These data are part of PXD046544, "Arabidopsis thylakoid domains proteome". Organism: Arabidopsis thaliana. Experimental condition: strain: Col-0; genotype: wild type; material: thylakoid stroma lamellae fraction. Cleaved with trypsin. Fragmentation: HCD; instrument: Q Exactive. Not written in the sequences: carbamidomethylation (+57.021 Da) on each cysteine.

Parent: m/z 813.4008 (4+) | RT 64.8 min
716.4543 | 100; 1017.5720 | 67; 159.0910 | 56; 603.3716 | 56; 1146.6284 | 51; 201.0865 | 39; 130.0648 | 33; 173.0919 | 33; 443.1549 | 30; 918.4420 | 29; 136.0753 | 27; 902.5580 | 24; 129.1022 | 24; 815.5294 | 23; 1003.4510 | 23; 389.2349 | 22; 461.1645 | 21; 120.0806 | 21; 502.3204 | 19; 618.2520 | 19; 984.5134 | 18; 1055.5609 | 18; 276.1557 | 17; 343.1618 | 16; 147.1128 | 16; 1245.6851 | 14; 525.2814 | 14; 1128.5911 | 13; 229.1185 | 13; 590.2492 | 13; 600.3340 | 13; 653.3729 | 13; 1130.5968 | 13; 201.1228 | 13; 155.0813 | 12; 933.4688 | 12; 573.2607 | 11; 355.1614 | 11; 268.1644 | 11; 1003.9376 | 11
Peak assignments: 147.1128 = y1; 276.1557 = y2; 389.2349 = y3; 502.3204 = y4; 603.3716 = y5; 716.4543 = y6; 815.5294 = y7; 902.5580 = y8; 1017.5720 = y9; 1146.6284 = y10; 1245.6851 = y11; 201.0865 = b2; 618.2520 = b6; 1003.4510 = b19^2+; 129.1022 = y1-18; 173.0919 = a2; 155.0813 = int PG; 201.1228 = int VE-28; 229.1185 = int VE; 268.1644 = int PGI; 525.2814 = int PGIWA; 120.0806 = imm. F; 159.0910 = imm. W
Peptide candidates: {"AESSGWFGSEEGEKPGIWAVEDSVITLLEK": "highly likely, 90%"}
Mods: none
Formula: C146H220N34O50
Monoisotopic mass: 3249.5718 Da
Precursor mass error: +0.7 ppm
Bond coverage: 13 of 29
Measured neutral mass: 3249.574 Da
Residues the ladder does not order: A1-E2, S3-W6, F7-A19